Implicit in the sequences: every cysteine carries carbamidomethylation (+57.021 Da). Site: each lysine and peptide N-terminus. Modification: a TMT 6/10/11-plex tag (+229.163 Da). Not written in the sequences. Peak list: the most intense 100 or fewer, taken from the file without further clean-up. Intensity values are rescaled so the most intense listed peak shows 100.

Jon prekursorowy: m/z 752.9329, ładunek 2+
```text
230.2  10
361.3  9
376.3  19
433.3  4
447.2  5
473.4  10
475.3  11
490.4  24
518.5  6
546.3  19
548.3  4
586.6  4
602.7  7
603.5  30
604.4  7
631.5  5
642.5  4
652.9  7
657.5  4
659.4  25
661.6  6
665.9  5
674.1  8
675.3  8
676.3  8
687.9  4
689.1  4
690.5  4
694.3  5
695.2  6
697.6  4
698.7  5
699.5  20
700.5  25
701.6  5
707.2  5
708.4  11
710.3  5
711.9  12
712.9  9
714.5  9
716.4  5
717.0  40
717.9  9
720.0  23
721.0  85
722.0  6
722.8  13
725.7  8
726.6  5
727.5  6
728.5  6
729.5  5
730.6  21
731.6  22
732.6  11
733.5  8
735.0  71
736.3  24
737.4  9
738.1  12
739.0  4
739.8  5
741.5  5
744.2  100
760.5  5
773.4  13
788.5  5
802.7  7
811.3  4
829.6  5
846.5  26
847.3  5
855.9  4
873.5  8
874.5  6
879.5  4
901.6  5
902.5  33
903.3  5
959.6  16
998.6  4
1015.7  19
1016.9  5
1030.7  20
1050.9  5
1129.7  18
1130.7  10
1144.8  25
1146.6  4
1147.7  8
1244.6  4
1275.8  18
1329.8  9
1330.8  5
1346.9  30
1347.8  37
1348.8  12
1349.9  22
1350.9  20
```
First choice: MNALNEINK [almost certain]
Modified residues: only the fixed ones
Calculated monoisotopic mass: 1503.8485 Da
Precursor mass error: +1.8 ppm
Backbone bonds with an ion: 8 of 8
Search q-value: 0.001
Protein match: Ubiquitin carboxyl-terminal hydrolase 9Y (USP9Y, O00507)
Observed mass: 1503.851 Da
Order taken from the database: none
Identified fragments:
precursor-H2O++ 744.2
b6 902.5
y3 603.5
y5 846.5
y8 1144.8
b4 659.4
y2 490.4
y7 1030.7
b3 546.3
y1 376.3
b7 1015.7
b8 1129.7
y6 959.6
b5 773.4
b2 475.3
y2-NH3 473.4
b8 isotope 1130.7
b1 361.3
y4-H2O 714.5
y3 isotope 604.4
a3 518.5
a2 447.2
y5-NH3 829.6
a4 631.5
b7-NH3 998.6

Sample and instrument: Sampled organism(s): Homo sapiens. The sample: run type: fraction series; strain: Jurkat; material: cells; health: T-cell acute lymphoblastic leukemia cell line; time: 4 hours; tmt channels: vehicle (DMSO) x3, ALV1 1 µM, ALV2 1 µM; fraction: 19. Digest: trypsin. Note that the data were acquired on Orbitrap Fusion Lumos with CID fragmentation. Low-resolution MS/MS; allow 0.5 m/z on fragment masses.